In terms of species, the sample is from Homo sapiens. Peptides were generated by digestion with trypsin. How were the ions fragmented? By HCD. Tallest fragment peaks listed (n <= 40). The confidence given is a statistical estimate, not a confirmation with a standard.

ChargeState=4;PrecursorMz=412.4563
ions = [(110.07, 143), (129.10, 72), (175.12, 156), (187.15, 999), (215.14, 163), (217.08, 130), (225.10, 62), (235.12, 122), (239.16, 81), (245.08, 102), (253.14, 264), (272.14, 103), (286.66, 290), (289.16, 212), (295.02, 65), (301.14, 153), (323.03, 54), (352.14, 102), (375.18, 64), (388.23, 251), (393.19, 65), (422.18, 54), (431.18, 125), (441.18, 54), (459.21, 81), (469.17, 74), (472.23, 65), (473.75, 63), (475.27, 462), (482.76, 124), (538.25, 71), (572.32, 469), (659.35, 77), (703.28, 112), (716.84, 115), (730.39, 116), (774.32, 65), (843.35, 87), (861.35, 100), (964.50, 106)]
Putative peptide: TLDESHPHASPSVNR
Assignment confidence: 99%
PTMs: none; Mass error: +9.2 ppm; Backbone bonds with an ion: 10 of 14; Source protein: Zinc finger and BTB domain-containing protein 49 (ZBTB49, Q6ZSB9); Residues: 169-183; Taxon: Homo sapiens; Measured neutral mass: 1645.796 Da; Order taken from the database: T1-L2, D3-E4, S5-H6, P7-H8
Peak identities: immonium H at 110.07, y1 at 175.12, a2 at 187.15, b2 at 215.14, internal ES at 217.08, internal SH at 225.10, internal HP at 235.12, internal DE at 245.08, y2-NH3 at 272.14, y5++ at 286.66, y2 at 289.16, y3 at 388.23, internal PHAS at 393.19, b4 at 459.21, internal DESH at 469.17, y9-H2O++ at 473.75, y4 at 475.27, y9++ at 482.76, b10++ at 538.25, y5 at 572.32, y6 at 659.35, y13++ at 716.84, y7 at 730.39, y9 at 964.50